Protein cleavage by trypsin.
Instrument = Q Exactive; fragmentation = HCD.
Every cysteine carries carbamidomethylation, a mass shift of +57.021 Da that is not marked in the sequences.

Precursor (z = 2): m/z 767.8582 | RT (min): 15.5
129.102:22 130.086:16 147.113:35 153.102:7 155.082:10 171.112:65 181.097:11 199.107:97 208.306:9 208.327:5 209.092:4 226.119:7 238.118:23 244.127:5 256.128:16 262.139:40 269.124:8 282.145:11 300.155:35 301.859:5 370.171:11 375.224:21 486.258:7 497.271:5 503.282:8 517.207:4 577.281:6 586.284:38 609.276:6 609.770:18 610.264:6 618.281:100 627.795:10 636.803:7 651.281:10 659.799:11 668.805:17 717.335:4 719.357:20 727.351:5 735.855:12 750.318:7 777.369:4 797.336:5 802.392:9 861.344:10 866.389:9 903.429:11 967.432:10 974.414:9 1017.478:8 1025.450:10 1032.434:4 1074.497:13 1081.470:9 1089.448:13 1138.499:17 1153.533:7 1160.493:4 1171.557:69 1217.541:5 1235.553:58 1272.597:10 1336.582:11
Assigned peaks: 147.113 y1 +K, 262.139 y2 +D, 375.224 y3 +L, 503.282 y4 +Q, 719.357 y6 +SE, 866.389 y7 +M[Oxidation], 967.432 y8 +T, 1081.470 y9 +N, 1138.499 y10 +G, 1235.553 y11 +P, 618.281 y11++, 668.805 y12++ +T, 717.335 y13++ +P, 199.107 b2 +TP, 300.155 b3 +T, 1032.434 b10, 1160.493 b11 +Q, 129.102 y1-H2O, 130.086 y1-NH3, 244.127 y2-H2O, 486.258 y4-NH3, 802.392 y7-CH4SO, 1017.478 y9-CH4SO, 1171.557 y11-CH4SO, 1217.541 y11-H2O, 586.284 y11-CH4SO++, 609.276 y11-H2O++, 609.770 y11-NH3++, 1272.597 y12-CH4SO, 636.803 y12-CH4SO++, 659.799 y12-H2O++, 181.097 b2-H2O, 282.145 b3-H2O, 171.112 a2, 735.855 precursor-CH4SO++, 155.082 int PG, 238.118 int TPG-H2O, 256.128 int TPG, 269.124 int PGN, 370.171 int TPGN, 517.207 int PGNTM[Oxidation]
Potential peptides: {"TPTPGNTM[Oxidation]SEQLDK": "99%"}
Modified residues: oxidation on M8
Intensity explained: 83%
Residues whose order the peaks leave open: S9-E10